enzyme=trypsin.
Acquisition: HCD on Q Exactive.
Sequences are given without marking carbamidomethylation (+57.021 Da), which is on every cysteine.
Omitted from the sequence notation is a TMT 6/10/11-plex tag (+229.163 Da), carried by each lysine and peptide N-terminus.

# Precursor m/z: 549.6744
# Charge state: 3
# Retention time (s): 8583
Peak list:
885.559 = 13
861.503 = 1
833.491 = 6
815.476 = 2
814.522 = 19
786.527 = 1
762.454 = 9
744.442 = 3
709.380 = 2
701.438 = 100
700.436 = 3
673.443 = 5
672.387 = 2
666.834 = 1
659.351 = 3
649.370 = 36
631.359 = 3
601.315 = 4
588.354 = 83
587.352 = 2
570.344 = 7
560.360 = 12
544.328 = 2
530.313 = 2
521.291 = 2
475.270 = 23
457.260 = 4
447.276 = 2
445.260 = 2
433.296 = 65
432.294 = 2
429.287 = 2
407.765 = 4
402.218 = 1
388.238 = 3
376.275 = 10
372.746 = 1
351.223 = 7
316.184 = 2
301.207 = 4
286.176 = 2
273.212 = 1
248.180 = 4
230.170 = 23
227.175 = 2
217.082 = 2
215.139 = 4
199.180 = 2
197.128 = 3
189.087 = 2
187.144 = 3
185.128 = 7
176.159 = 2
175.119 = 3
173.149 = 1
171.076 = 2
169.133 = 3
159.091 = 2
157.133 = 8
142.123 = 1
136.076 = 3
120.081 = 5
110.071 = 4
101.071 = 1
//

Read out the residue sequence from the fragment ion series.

Precursor (3+) at m/z 549.6744: neutral mass 1646.001 Da.

Reading the y ions from the C-terminus, with water plus a proton (19.018) as the start:
y1 376.275: +357.257 = K(+229.16)
y2 433.296: +57.021 = G
y4 649.370: +216.074 = possibly D + T, or E + S (order not shown)
y5 762.454: +113.084 = L/I
y6 833.491: +71.037 = A
Intact peptide (MH+) less the final y ion: 813.52 = a stretch of undetermined residues

The b-ion series, read from the N-terminus, with a start of 1.007 (one proton):
b1 301.207: +300.200 = A with the terminal +229.16
b2 388.238: +87.031 = S
b3 475.270: +87.032 = S
b4 588.354: +113.084 = L/I
b5 701.438: +113.084 = L/I
b6 814.522: +113.084 = L/I
b7 885.559: +71.037 = A

These singly charged ions give only part of the sequence: ASSLLLAL<216.074>GK. I and L are not distinguished.

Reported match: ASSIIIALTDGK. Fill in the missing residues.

Gap 216.074 -> TD (216.075)
The peptide's calculated mass is 1646.002 Da.

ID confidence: 99%
Identified fragments: 157.133 internal IA-CO | 185.128 internal IA | 187.144 internal LT-CO | 189.087 internal TD-CO | 197.128 internal LT-H2O | 199.180 internal II-CO | 215.139 internal LT | 217.082 internal TD | 227.175 internal II | 230.170 whole tag | 273.212 a1 | 286.176 internal ALT | 301.207 b1 | 316.184 y4-H2O²⁺ | 376.275 y1 | 388.238 b2 | 433.296 y2 | 447.276 a3 | 457.260 b3-H2O | 475.270 b3 | 530.313 y3-H2O | 560.360 a4 | 570.344 b4-H2O | 588.354 b4 | 631.359 y4-H2O | 649.370 y4 | 673.443 a5 | 701.438 b5 | 744.442 y5-H2O | 762.454 y5 | 786.527 a6 | 814.522 b6 | 815.476 y6-H2O | 833.491 y6 | 885.559 b7